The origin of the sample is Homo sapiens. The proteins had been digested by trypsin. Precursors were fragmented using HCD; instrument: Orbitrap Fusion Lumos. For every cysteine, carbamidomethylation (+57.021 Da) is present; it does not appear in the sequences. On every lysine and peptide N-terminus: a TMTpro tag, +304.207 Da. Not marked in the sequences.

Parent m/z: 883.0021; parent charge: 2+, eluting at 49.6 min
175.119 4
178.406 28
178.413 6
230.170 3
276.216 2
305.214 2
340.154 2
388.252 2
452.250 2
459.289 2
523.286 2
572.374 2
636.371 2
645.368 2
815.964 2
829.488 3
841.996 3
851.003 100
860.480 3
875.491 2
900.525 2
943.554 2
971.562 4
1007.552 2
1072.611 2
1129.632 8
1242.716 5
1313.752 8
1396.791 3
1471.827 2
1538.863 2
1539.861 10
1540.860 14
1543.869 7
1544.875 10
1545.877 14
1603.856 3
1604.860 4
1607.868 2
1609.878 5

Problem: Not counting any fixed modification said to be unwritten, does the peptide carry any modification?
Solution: Yes, modified as follows: oxidation on M1.

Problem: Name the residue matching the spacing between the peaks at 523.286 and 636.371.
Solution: Observed difference: 113.085. Matching residue: leucine or isoleucine (L/I). Residue mass: 113.084.

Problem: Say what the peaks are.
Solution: y1 (175.119), cleaved tag (305.214), b1 (452.250), b2-64 (459.289), b2 (523.286), b3-64 (572.374), b3 (636.371), y6 (645.368), y8 (829.488), precursor-64^2 (851.003), y9 (900.525), b8-64 (943.554), y10 (971.562), b8 (1007.552), y11 (1072.611), y12 (1129.632), y13 (1242.716), y14 (1313.752)

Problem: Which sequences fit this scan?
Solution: {"M(+15.99)ALGTAAALGSNVIR": "99%"}

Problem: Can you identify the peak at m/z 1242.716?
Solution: m/z 1242.716 is due to y13, that is, the last 13 residues (LGTAAALGSNVIR), charge 1+.

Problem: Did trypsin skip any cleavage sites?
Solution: Missed cleavages: none.